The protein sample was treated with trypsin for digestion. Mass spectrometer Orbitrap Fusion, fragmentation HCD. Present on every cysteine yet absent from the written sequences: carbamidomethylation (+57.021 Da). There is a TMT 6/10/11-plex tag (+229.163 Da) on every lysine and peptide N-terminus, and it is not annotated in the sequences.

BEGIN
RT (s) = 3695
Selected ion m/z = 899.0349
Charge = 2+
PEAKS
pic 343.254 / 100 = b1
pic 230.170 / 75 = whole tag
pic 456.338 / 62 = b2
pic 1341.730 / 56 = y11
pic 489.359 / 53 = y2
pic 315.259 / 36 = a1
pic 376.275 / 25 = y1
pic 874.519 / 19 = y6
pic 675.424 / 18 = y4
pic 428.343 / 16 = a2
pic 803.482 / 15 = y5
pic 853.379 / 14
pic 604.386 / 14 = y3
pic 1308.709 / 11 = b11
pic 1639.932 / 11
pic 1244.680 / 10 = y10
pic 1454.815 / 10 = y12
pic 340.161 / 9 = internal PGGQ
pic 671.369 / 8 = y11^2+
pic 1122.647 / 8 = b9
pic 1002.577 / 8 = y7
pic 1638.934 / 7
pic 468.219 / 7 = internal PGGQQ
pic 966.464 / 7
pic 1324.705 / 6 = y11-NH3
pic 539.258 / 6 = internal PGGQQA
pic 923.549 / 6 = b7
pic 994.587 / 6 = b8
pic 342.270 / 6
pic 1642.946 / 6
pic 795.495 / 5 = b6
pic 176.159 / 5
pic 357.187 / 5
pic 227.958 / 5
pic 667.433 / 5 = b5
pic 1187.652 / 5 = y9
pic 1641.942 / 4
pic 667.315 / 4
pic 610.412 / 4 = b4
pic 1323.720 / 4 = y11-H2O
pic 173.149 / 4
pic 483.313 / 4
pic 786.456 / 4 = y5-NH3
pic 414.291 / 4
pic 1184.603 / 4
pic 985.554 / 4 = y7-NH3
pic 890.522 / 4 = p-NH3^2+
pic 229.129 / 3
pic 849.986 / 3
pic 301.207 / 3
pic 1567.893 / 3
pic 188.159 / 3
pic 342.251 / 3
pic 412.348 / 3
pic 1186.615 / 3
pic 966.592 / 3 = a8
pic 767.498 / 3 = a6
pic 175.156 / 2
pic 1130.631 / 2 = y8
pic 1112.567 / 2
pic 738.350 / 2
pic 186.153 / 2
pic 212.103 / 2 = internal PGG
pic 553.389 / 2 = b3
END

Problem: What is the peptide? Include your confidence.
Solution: LLPGGQQAQADLK - 0.99